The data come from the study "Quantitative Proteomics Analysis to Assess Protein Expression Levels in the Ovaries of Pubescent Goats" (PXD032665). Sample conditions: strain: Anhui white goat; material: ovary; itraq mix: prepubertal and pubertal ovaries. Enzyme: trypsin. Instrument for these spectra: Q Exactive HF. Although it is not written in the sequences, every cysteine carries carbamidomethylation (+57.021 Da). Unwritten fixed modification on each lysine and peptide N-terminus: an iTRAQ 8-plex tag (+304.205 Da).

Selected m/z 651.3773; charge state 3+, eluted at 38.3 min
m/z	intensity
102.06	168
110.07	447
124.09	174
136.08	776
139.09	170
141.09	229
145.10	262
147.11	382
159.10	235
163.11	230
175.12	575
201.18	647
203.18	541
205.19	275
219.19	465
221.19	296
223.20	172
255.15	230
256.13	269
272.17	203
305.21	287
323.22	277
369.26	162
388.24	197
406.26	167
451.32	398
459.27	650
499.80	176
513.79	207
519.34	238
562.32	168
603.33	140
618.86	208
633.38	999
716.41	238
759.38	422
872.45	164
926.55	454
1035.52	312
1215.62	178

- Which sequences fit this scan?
  KCEPIIMTVPR - confident

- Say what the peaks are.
    175.12 y1
  926.55 y8
  716.41 y6
  255.15 y2-NH3
  618.86 b5^2
  513.79 b3^2
  272.17 y2
  1215.62 y10
  562.32 b4^2
  102.06 imm E
  369.26 b1^2
  603.33 y5

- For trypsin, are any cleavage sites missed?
  Missed cleavages: 1; C-terminal to K1.

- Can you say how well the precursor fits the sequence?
  Calculation gives m/z 651.3809, hence an error of -5.5 ppm.

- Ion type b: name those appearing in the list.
  b1, b3, b4 and b5.

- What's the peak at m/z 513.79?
  m/z 513.79: b3^2, the first 3 residues (KCE), charge 2+.